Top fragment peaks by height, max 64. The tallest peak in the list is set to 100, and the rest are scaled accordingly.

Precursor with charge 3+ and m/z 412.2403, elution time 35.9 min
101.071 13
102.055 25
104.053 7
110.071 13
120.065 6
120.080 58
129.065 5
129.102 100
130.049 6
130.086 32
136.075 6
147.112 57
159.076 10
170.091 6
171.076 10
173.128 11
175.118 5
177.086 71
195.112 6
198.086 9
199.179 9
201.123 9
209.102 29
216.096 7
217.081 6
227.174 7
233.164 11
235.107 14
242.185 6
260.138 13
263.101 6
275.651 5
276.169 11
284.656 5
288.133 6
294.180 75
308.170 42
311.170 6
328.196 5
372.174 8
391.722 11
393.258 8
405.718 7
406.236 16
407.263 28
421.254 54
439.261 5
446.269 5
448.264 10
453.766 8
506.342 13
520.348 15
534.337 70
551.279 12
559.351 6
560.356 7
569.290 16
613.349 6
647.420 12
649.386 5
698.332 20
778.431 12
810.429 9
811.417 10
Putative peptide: QSLKEELIFK (0.99)
PTMs: none
Molecular formula: C57H95N13O17
Calculated mass: 1233.6969 Da
Explained intensity: 51%
From protein: Lamin-A-like isoform X2 (LOC116306100, A0A6P8IXY5)
Position in protein: 203-212
Neutral mass: 1233.699 Da
Peptide ends: one end was not made by the enzyme
Residues whose order the peaks leave open: Q1-S2
Interpreted peaks:
101.071 13 a1
102.055 25 Imm-E
104.053 7 n/a
110.071 13 n/a
120.065 6 n/a
120.080 58 Imm-F
129.065 5 n/a
129.102 100 y1-H2O
130.049 6 n/a
130.086 32 y1-NH3
136.075 6 n/a
147.112 57 y1
159.076 10 n/a
170.091 6 n/a
171.076 10 n/a
173.128 11 n/a
175.118 5 n/a
177.086 71 n/a
195.112 6 n/a
198.086 9 b2-H2O
199.179 9 n/a
201.123 9 n/a
209.102 29 n/a
216.096 7 b2
217.081 6 n/a
227.174 7 n/a
233.164 11 n/a
235.107 14 n/a
242.185 6 n/a
260.138 13 n/a
263.101 6 n/a
275.651 5 n/a
276.169 11 y2-H2O
284.656 5 b5-H2O(2+)
288.133 6 n/a
294.180 75 y2
308.170 42 n/a
311.170 6 b3-H2O
328.196 5 n/a
372.174 8 internal EEL
391.722 11 n/a
393.258 8 n/a
405.718 7 b7-H2O(2+)
406.236 16 precursor-H2O(3+)
407.263 28 y3
421.254 54 n/a
439.261 5 b4-H2O
446.269 5 n/a
448.264 10 n/a
453.766 8 y7(2+)
506.342 13 n/a
520.348 15 y4
534.337 70 n/a
551.279 12 n/a
559.351 6 n/a
560.356 7 n/a
569.290 16 b5-NH3
613.349 6 n/a
647.420 12 n/a
649.386 5 y5
698.332 20 b6-NH3
778.431 12 y6
810.429 9 b7-H2O
811.417 10 b7-NH3

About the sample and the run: The sample derives from Actinia fragacea. Sample details: extract: SDT buffer protein extract, trypsin digest. Enzyme used for proteolysis: trypsin. Spectra from Q Exactive HF.